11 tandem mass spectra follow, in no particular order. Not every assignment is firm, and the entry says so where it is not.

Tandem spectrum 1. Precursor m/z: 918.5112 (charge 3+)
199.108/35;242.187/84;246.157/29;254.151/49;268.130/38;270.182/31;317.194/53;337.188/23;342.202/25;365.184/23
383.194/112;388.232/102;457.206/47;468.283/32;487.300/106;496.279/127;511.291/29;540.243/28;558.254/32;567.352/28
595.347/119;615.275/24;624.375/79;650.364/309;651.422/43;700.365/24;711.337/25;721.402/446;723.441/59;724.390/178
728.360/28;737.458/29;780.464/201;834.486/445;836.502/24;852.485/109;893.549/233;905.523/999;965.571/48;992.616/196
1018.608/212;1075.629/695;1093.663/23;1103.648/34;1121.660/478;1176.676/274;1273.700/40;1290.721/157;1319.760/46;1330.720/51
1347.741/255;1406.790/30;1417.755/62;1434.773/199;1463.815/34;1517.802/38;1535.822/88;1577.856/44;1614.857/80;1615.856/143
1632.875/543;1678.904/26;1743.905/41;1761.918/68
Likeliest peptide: unassigned
Measured neutral mass: 2752.512 Da

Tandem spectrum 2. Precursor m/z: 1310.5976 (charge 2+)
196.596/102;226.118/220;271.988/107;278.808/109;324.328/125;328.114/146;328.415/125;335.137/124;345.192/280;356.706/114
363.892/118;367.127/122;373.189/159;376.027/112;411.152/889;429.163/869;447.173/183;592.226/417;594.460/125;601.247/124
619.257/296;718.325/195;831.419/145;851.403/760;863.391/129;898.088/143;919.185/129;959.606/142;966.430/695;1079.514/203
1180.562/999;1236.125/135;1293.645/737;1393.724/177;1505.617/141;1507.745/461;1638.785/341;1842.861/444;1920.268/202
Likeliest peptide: unassigned
Measured neutral mass: 2619.181 Da

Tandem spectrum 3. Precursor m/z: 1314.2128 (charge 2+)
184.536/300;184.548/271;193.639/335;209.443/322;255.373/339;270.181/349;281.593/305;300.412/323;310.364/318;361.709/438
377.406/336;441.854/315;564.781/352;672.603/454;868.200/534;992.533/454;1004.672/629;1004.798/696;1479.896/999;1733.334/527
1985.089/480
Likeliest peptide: no reliable match
Measured neutral mass: 2626.411 Da

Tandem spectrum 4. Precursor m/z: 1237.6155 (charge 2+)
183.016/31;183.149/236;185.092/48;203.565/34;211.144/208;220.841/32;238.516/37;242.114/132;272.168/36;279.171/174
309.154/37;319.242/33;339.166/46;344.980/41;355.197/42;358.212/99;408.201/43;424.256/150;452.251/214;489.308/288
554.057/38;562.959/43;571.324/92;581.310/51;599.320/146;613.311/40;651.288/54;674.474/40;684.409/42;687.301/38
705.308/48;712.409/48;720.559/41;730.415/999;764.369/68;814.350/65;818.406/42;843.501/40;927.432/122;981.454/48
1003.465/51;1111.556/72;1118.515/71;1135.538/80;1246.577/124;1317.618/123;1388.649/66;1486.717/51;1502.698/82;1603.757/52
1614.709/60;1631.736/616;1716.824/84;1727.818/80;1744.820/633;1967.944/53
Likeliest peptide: SPGLLMMYLSEYWKAQKGDTR - low, 45%
Measured neutral mass: 2473.216 Da
Peak annotations: 185.09 -> b2, 242.11 -> b3, 355.20 -> b4, 599.32 -> b6, 1727.82 -> y14-NH3, 581.31 -> b6-H2O, 571.32 -> a6

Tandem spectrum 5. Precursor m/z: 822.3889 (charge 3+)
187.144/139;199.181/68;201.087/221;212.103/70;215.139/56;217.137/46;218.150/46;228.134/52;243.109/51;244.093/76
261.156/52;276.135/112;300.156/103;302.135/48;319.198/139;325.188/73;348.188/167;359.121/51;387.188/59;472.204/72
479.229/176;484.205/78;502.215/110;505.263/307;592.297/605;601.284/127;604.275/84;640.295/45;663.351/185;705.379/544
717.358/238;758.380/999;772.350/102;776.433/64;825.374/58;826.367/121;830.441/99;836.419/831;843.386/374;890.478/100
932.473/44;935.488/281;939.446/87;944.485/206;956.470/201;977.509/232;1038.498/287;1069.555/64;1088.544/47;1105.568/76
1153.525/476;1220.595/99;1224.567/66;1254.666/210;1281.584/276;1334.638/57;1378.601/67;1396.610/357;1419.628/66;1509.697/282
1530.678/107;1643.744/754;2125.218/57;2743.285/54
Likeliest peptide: unidentified
Measured neutral mass: 2464.145 Da

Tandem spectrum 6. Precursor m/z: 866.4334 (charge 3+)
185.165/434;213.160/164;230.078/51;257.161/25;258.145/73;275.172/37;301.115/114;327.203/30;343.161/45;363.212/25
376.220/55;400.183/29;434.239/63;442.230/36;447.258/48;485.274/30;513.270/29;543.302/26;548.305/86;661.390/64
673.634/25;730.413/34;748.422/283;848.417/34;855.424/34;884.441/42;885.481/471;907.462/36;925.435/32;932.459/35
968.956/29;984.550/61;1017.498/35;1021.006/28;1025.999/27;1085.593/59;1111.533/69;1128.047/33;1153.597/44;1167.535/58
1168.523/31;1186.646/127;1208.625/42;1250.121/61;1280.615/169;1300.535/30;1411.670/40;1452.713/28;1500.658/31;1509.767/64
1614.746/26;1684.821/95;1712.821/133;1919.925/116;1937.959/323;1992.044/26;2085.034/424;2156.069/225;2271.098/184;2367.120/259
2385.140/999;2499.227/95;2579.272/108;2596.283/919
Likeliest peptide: no confident match
Measured neutral mass: 2596.278 Da

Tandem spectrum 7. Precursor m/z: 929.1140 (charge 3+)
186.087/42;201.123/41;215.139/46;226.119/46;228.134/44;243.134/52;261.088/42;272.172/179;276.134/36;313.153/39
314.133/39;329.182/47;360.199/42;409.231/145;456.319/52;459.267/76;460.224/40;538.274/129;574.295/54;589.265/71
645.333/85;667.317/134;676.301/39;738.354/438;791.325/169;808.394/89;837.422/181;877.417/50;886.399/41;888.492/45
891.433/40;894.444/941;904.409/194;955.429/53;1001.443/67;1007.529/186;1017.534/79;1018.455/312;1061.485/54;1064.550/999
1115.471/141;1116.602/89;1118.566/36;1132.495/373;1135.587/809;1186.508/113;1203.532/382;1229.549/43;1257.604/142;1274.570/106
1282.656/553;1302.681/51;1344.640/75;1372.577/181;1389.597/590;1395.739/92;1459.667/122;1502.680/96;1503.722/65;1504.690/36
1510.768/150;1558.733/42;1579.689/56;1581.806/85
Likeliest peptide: no peptide assigned
Measured neutral mass: 2784.320 Da

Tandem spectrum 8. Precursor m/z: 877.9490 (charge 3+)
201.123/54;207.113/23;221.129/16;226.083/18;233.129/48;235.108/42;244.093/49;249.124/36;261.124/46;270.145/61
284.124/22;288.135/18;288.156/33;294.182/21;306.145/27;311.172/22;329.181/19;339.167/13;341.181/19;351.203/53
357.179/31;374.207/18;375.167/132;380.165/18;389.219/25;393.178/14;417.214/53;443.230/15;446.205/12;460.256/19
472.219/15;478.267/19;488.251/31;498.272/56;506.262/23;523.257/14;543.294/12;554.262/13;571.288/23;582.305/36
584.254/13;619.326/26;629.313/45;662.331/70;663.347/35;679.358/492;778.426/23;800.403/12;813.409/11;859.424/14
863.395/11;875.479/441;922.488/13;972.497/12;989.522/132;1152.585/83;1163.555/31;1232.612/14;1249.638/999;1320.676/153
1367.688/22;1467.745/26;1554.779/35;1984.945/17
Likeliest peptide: no confident match
Measured neutral mass: 2630.825 Da

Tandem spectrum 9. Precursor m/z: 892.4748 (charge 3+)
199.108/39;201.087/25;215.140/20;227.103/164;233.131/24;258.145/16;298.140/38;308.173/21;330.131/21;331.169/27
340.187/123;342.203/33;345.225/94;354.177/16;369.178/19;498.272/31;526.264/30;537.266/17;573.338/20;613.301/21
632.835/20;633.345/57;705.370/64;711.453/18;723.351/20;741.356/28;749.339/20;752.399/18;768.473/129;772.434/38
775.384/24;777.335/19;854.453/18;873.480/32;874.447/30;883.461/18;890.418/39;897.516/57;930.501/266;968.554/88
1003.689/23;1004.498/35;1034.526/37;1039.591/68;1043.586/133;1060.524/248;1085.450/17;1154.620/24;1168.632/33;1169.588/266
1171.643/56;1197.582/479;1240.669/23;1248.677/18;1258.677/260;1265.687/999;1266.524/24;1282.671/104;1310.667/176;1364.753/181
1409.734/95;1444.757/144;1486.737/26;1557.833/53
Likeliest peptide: AEPLGSTELINIGDILQATRSSPHR - very low, 25%
Measured neutral mass: 2674.403 Da
Peak annotations: 1265.69 -> y11, 633.35 -> y11++, 201.09 -> b2, 298.14 -> b3, 1248.68 -> y11-NH3, 537.27 -> b6-H2O, 258.15 -> LGS internal, 340.19 -> EPL internal, 342.20 -> DIL internal

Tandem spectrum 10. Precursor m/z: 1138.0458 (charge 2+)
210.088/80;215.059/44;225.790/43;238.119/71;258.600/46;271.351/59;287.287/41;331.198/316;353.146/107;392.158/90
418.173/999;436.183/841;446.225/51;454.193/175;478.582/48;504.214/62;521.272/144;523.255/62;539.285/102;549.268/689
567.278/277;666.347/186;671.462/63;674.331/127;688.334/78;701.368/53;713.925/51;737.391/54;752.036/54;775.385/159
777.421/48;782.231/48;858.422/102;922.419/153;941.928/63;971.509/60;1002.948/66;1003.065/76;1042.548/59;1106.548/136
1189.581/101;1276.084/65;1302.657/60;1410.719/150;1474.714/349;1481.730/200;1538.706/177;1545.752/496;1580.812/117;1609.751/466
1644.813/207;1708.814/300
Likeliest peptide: [Gln->pyro-Glu]-QPGSTIVAGDIM[Oxidation]AIM[Oxidation]TLDDPSK - high, 99%
PTMs: cyclisation to pyroglutamate on the N-terminus, oxidation on M12 and oxidation on M15
Calculated monoisotopic mass: 2274.0760 Da
Protein's organism: Saccharomyces cerevisiae
Measured neutral mass: 2274.077 Da
Peak annotations: 331.20 -> y3, 446.23 -> y4, 674.33 -> y6, 775.39 -> y7, 922.42 -> y8, 1106.55 -> y10, 1538.71 -> y14, 1609.75 -> y15, 1708.81 -> y16, 353.15 -> b4, 454.19 -> b5, 567.28 -> b6, 666.35 -> b7, 858.42 -> y8-CH4SO, 971.51 -> y9-CH4SO, 1042.55 -> y10-CH4SO, 1189.58 -> y11-CH4SO, 1302.66 -> y12-CH4SO, 1474.71 -> y14-CH4SO, 1545.75 -> y15-CH4SO, 1644.81 -> y16-CH4SO, 436.18 -> b5-H2O, 549.27 -> b6-H2O, 238.12 -> a3, 539.29 -> a6

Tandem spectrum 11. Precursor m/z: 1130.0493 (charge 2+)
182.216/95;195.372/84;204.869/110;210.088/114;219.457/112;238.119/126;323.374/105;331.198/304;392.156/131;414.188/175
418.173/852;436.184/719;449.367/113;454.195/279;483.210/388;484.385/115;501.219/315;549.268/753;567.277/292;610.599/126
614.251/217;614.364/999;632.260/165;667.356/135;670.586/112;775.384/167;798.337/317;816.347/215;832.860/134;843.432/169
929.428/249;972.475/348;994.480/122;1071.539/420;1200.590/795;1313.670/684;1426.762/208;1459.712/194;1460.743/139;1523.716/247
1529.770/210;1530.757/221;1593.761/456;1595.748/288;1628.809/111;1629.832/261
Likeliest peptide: [Gln->pyro-Glu]-QPGSTIVAGDIM[Oxidation]AIMTLDDPSK - low, 40%; or [Gln->pyro-Glu]-QPGSTIVAGDIMAIM[Oxidation]TLDDPSK - very low, 20%
Measured neutral mass: 2258.084 Da
Peak annotations for the first candidate: 331.20 -> y3, 775.38 -> y7, 1593.76 -> y15, 454.20 -> b5, 567.28 -> b6, 436.18 -> b5-H2O, 549.27 -> b6-H2O, 238.12 -> a3

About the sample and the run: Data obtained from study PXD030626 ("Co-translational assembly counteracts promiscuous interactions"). Sampled organism(s): Saccharomyces cerevisiae. The proteins had been digested by trypsin. The mass spectrometer was Orbitrap Fusion Lumos. Multiply charged fragments may be listed at their singly charged m/z, since the data were charge-deconvoluted.